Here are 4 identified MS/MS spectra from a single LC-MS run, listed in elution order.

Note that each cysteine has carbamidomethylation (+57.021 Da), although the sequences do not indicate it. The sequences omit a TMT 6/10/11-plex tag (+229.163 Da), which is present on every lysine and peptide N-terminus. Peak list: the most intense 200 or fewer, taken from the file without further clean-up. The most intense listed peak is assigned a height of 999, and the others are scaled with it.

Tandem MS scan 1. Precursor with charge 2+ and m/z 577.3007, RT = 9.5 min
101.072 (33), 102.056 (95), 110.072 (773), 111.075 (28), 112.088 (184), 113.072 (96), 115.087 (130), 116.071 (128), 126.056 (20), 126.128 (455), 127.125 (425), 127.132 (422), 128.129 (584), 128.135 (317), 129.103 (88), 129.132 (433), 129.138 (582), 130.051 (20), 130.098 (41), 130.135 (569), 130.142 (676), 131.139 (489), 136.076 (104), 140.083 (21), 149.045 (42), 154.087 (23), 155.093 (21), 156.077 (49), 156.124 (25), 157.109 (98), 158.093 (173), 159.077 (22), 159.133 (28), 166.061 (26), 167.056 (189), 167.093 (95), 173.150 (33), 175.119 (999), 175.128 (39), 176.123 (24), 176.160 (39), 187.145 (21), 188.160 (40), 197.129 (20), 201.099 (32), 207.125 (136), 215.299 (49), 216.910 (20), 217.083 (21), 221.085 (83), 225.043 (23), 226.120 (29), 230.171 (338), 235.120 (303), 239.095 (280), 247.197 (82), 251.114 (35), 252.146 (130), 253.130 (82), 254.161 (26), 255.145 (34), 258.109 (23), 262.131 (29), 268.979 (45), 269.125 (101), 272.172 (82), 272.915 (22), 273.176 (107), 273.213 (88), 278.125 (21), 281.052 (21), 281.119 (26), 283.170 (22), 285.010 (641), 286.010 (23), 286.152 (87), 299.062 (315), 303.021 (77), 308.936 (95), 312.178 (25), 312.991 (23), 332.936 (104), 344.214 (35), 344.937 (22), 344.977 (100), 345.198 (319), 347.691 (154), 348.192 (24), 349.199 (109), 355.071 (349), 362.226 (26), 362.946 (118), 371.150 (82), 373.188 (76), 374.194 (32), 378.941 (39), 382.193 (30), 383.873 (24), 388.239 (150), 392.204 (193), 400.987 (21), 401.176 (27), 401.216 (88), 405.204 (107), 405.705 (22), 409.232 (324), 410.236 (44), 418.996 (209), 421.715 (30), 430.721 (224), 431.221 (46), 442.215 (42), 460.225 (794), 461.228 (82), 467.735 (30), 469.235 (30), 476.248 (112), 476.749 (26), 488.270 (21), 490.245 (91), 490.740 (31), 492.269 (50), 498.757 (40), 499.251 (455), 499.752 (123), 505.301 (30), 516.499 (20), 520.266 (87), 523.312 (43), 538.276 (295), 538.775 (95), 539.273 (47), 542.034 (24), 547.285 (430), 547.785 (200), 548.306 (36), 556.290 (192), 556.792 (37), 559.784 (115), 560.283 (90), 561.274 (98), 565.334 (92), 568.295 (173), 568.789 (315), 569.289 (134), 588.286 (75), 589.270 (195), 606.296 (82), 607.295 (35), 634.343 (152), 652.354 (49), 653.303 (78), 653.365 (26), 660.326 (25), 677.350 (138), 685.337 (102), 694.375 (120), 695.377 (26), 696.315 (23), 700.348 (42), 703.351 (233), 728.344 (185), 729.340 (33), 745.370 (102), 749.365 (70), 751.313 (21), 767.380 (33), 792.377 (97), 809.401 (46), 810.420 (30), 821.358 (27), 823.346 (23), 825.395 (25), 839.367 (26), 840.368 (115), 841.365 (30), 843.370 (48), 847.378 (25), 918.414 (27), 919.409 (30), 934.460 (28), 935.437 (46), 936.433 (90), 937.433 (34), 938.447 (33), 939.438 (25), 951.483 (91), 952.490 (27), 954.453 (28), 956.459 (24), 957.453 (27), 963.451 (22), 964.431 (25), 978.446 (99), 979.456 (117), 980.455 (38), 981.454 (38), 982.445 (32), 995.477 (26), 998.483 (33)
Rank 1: DDERPHR
Estimated confidence: fairly high, 95%
Elemental formula: C44[13C]4H77N16[15N]O16; Protein match: Eukaryotic translation initiation factor 3 subunit A (Eif3a, P23116)
Matched peaks: 102.06: Imm-E, 110.07: Imm-H, 111.08: Imm-H isotope, 112.09: Imm-R-17, 126.13: reporter ion, 127.13: reporter ion, 127.13: reporter ion, 128.13: reporter ion, 128.14: reporter ion, 129.13: reporter ion, 129.14: reporter ion, 130.14: reporter ion, 130.14: reporter ion, 131.14: reporter ion, 157.11: y1-18, 158.09: y1-17, 175.12: y1, 176.12: y1 isotope, 230.17: intact tag, 283.17: y4^2+, 312.18: y2, 345.20: b1, 347.69: y5^2+, 348.19: y5^2+ isotope, 373.19: b4^2+, 392.20: y3-17, 401.18: int. DER, 405.20: y6^2+, 405.71: y6^2+ isotope, 409.23: y3, 410.24: y3 isotope, 421.72: b5^2+, 442.22: b2-18, 460.23: b2, 461.23: b2 isotope, 490.25: b6^2+, 520.27: int. ERPH, 548.31: y4-17, 561.27: a3, 565.33: y4, 568.30: precursor-18^2+, 568.79: precursor-17^2+, 569.29: precursor-17^2+ isotope, 589.27: b3, 677.35: y5-17, 694.38: y5, 695.38: y5 isotope, 728.34: b4-17, 745.37: b4, 792.38: y6-17, 809.40: y6, 825.40: b5-17

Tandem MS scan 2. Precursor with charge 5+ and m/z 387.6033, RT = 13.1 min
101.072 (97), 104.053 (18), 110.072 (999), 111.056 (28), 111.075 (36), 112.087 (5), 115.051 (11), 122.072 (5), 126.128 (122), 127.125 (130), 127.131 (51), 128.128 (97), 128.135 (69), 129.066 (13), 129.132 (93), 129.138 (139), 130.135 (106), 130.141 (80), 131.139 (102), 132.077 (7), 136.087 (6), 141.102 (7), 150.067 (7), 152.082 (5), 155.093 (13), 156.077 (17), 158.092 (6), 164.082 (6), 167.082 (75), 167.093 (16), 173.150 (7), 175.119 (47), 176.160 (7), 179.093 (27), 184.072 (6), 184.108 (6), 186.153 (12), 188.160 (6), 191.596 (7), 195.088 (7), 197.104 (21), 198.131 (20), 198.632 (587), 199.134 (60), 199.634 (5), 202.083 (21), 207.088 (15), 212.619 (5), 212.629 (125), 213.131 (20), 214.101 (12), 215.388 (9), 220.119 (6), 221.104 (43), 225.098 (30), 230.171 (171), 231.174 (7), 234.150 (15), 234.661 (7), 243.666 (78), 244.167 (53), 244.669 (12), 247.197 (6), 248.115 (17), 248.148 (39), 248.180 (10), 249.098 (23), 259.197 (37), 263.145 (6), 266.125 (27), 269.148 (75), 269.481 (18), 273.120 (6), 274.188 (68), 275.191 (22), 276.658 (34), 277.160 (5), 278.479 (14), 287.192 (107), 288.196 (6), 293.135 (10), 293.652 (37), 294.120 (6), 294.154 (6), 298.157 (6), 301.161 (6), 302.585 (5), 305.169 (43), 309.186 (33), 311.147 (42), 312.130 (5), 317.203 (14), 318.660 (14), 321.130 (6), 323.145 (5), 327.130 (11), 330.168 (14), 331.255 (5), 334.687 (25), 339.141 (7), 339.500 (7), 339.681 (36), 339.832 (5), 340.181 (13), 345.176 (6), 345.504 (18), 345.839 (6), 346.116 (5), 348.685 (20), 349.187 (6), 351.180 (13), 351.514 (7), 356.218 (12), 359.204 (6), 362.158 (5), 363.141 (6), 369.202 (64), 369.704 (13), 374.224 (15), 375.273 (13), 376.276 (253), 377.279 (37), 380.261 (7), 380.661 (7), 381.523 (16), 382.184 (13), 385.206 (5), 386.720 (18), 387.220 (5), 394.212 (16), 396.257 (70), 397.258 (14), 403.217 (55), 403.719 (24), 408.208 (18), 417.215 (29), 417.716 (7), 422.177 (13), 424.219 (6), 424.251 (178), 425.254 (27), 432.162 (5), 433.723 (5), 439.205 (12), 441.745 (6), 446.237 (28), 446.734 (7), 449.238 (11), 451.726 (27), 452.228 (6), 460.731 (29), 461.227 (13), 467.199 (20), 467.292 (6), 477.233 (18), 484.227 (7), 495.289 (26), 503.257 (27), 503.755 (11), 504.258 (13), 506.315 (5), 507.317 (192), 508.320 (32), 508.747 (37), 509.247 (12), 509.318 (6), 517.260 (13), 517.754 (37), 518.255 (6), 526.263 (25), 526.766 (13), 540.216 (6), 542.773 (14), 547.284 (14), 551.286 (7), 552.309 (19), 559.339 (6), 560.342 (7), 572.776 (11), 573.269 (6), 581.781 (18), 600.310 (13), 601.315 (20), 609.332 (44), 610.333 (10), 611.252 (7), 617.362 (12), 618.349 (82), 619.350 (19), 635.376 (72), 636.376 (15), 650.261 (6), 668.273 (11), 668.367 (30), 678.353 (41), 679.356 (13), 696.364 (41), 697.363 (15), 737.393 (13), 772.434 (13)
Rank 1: GHAGGSHSNQHQMK
Estimated confidence: high, 99%
Elemental formula: C74[13C]8H130N26[15N]2O24S; Protein match: Dystrobrevin alpha (Dtna, Q9D2N4)
Matched peaks: 101.07: Imm-Q, 104.05: Imm-M, 110.07: Imm-H, 111.08: Imm-H isotope, 115.05: int. GG, 126.13: reporter ion, 127.13: reporter ion, 127.13: reporter ion, 128.13: reporter ion, 128.14: reporter ion, 129.07: int. AG, 129.13: reporter ion, 129.14: reporter ion, 130.14: reporter ion, 130.14: reporter ion, 131.14: reporter ion, 184.07: int. SN-18, 197.10: int. SH-28, 202.08: int. SN, 207.09: int. SH-18, 212.63: b2^2+, 213.13: b2^2+ isotope, 225.10: int. SH, 230.17: intact tag, 231.17: intact tag isotope, 248.15: b3^2+, 259.20: a1, 266.13: int. QH, 273.12: int. AGGS, 276.66: b4^2+, 277.16: b4^2+ isotope, 278.48: b7^3+, 287.19: b1, 288.20: b1 isotope, 294.12: int. SHS-18, 305.17: b5^2+, 312.13: int. SHS, 321.13: int. HSN-18, 323.15: int. HAGG, 339.14: int. HSN, 339.68: b6-18^2+, 340.18: b6-18^2+ isotope, 345.50: b9^3+, 345.84: b9^3+ isotope, 348.69: b6^2+, 349.19: b6^2+ isotope, 376.28: y1, 377.28: y1 isotope, 396.26: a2, 397.26: a2 isotope, 408.21: b7-18^2+, 417.22: b7^2+, 417.72: b7^2+ isotope, 424.25: b2, 425.25: b2 isotope, 451.73: b8-18^2+, 452.23: b8-18^2+ isotope, 460.73: b8^2+, 467.20: int. HSNQ, 467.29: a3, 495.29: b3, 507.32: y2, 508.32: y2 isotope, 508.75: b9-18^2+, 509.25: b9-18^2+ isotope, 517.75: b9^2+, 518.26: b9^2+ isotope, 542.77: y7-17^2+, 551.29: y7^2+, 552.31: b4, 572.78: b10-18^2+, 573.27: b10-17^2+, 581.78: b10^2+, 609.33: b5, 610.33: b5 isotope, 617.36: y3-18, 618.35: y3-17, 619.35: y3-17 isotope, 635.38: y3, 636.38: y3 isotope, 668.37: a6, 678.35: b6-18, 679.36: b6-18 isotope, 696.36: b6, 697.36: b6 isotope, 772.43: y4

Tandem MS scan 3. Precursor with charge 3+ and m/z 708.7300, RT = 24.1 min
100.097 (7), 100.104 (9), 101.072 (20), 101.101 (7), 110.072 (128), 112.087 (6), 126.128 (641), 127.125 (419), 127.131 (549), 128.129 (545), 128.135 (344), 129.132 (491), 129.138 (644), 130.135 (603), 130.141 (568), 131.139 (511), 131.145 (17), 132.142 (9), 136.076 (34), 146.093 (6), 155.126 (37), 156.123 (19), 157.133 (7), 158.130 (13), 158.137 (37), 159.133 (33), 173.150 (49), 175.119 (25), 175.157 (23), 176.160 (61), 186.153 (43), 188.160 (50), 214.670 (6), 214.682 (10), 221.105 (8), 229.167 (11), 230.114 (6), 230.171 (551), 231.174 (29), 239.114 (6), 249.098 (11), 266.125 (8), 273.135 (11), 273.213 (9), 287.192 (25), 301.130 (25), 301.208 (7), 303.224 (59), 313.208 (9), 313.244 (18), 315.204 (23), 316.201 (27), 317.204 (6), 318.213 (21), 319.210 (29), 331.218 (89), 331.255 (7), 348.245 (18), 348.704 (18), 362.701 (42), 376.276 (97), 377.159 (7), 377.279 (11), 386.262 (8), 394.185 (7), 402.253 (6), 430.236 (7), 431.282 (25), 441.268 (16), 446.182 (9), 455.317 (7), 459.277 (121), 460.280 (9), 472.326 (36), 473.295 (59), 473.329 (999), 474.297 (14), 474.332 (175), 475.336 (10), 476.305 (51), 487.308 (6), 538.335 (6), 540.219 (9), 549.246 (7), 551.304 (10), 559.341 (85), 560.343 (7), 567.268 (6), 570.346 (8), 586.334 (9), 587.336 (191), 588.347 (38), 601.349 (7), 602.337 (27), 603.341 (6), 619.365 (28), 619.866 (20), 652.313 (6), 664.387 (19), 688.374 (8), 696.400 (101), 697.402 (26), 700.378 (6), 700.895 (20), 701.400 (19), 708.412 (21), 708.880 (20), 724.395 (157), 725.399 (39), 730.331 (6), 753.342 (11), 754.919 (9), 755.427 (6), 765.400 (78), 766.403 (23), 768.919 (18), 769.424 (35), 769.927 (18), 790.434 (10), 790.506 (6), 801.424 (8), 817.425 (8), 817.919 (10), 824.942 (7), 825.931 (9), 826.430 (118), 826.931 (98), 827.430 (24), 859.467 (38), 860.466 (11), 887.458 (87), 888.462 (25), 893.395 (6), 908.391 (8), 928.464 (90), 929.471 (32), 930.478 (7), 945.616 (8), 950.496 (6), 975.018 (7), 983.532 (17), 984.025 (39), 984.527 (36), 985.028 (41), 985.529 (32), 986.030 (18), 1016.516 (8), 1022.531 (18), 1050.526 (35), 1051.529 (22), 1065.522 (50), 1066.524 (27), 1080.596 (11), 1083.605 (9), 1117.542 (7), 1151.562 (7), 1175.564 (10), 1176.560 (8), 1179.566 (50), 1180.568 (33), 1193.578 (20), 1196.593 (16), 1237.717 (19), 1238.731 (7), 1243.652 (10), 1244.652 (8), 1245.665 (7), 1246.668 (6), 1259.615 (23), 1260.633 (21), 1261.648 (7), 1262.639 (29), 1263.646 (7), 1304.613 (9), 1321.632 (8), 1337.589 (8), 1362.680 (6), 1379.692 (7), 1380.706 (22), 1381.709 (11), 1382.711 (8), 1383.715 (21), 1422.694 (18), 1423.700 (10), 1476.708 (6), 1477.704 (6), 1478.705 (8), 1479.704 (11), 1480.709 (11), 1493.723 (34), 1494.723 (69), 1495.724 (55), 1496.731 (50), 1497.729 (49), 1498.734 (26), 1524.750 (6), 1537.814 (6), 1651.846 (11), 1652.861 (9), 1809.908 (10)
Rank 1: TQQHYYEKDPK
Estimated confidence: high, 99%
Elemental formula: C88[13C]12H153N20[15N]3O27
Matched peaks: 101.07: Imm-Q, 110.07: Imm-H, 126.13: reporter ion, 127.13: reporter ion, 127.13: reporter ion, 128.13: reporter ion, 128.14: reporter ion, 129.13: reporter ion, 129.14: reporter ion, 130.14: reporter ion, 130.14: reporter ion, 131.14: reporter ion, 131.15: reporter ion, 132.14: reporter ion isotope, 136.08: Imm-Y, 230.17: intact tag, 231.17: intact tag isotope, 266.13: int. QH, 273.14: int. HY-28, 301.13: int. HY, 303.22: a1, 331.22: b1, 362.70: b4^2+, 376.28: y1, 377.28: y1 isotope, 394.19: int. QQH, 431.28: a2, 441.27: b2-18, 455.32: y2-18, 459.28: b2, 460.28: b2 isotope, 473.30: int. KD, 473.33: y2, 474.30: int. KD isotope, 474.33: y2 isotope, 475.34: y2 2nd isotope, 487.31: int. EK, 559.34: a3, 560.34: a3 isotope, 570.35: y3-18, 587.34: b3, 602.34: int. EKD, 603.34: int. EKD isotope, 619.37: y6^2+, 619.87: y6^2+ isotope, 696.40: a4, 697.40: a4 isotope, 700.90: y7^2+, 701.40: y7^2+ isotope, 724.40: b4, 725.40: b4 isotope, 765.40: int. YEKD, 766.40: int. YEKD isotope, 768.92: b8^2+, 769.42: y8^2+, 769.93: y8^2+ isotope, 817.43: b9-18^2+, 817.92: b9-17^2+, 824.94: y9-17^2+, 826.43: b9^2+, 826.93: b9^2+ isotope, 827.43: b9^2+ 2nd isotope, 859.47: a5, 860.47: a5 isotope, 887.46: b5, 888.46: b5 isotope, 945.62: y4, 1022.53: a6, 1050.53: b6, 1051.53: b6 isotope, 1179.57: b7, 1180.57: b7 isotope, 1237.72: y6, 1238.73: y6 isotope, 1651.85: b9, 1652.86: b9 isotope

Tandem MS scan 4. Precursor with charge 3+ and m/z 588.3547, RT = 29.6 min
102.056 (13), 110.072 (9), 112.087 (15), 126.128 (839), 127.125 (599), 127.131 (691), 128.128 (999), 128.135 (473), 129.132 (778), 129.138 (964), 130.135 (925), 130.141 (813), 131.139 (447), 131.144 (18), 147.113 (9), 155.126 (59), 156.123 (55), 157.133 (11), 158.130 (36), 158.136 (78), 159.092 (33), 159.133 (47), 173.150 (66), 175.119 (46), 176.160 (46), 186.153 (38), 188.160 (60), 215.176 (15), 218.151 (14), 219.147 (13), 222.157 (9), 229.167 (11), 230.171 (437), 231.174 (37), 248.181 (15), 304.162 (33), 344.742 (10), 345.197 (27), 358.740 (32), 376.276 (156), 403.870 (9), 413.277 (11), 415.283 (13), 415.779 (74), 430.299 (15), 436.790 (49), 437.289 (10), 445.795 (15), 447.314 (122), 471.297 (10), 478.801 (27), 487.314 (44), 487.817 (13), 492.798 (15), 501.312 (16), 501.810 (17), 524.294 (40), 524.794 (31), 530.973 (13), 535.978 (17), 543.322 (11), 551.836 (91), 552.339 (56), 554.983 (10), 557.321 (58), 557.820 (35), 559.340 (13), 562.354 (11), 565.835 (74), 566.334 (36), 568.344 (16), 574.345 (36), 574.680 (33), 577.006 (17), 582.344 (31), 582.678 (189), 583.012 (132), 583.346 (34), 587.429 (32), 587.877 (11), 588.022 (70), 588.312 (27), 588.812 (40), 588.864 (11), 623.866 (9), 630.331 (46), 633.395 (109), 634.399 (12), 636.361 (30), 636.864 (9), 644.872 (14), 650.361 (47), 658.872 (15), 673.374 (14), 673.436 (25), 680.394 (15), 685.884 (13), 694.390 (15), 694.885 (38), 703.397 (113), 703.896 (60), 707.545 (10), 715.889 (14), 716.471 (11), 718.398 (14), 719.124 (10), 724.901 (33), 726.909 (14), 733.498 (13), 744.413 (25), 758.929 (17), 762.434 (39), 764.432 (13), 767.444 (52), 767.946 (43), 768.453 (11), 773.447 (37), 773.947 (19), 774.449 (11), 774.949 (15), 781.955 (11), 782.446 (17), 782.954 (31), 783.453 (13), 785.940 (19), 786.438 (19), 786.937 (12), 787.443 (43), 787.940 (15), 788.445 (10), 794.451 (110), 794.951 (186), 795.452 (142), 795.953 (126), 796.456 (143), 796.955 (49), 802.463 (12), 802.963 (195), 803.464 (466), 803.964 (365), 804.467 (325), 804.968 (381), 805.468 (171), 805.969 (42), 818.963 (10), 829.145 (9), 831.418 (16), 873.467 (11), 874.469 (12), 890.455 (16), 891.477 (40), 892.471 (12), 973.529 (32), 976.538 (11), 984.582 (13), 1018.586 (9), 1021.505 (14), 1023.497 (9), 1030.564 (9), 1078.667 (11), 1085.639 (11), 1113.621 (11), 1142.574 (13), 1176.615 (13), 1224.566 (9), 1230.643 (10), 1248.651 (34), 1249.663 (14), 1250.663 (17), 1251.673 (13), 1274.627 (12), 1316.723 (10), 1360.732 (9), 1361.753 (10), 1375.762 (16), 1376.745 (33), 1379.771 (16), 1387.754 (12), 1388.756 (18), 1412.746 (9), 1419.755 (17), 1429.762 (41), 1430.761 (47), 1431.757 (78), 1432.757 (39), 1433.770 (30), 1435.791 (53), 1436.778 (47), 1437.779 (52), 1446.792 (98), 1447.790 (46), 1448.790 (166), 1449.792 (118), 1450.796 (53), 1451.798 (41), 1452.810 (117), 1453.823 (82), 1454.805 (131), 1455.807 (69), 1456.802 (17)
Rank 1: KEREEWAK
Estimated confidence: high, 99%
Elemental formula: C71[13C]12H134N17[15N]3O21; Protein match: Cytochrome b-c1 complex subunit 7 (Uqcrb, Q9D855)
Matched peaks: 102.06: Imm-E, 112.09: Imm-R-17, 126.13: reporter ion, 127.13: reporter ion, 127.13: reporter ion, 128.13: reporter ion, 128.14: reporter ion, 129.13: reporter ion, 129.14: reporter ion, 130.14: reporter ion, 130.14: reporter ion, 131.14: reporter ion, 131.14: reporter ion, 159.09: Imm-W, 230.17: intact tag, 231.17: intact tag isotope, 358.74: b2^2+, 376.28: y1, 436.79: b3^2+, 437.29: b3^2+ isotope, 447.31: y2, 492.80: b4-17^2+, 501.31: b4^2+, 501.81: b4^2+ isotope, 524.29: y6^2+, 524.79: y6^2+ isotope, 557.32: b5-17^2+, 557.82: b5-17^2+ isotope, 565.84: b5^2+, 566.33: b5^2+ isotope, 582.34: precursor-18^3+, 582.68: precursor-17^3+, 583.01: precursor-17^3+ isotope, 583.35: precursor-17^3+ 2nd isotope, 633.40: y3, 634.40: y3 isotope, 650.36: b6-17^2+, 658.87: b6^2+, 685.88: b7-17^2+, 694.39: b7^2+, 716.47: b2, 762.43: y4, 873.47: y5-18, 874.47: y5-18 isotope, 891.48: y5, 984.58: b4-17, 1176.62: y7

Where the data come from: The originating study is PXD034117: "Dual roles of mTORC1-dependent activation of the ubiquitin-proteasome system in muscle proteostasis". Taxon: Mus musculus. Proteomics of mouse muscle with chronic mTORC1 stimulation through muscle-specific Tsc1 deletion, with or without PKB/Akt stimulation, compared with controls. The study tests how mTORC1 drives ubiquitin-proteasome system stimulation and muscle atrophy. Sample details: material: skeletal muscle. The proteins were cleaved with trypsin. Spectra were acquired on Q Exactive HF.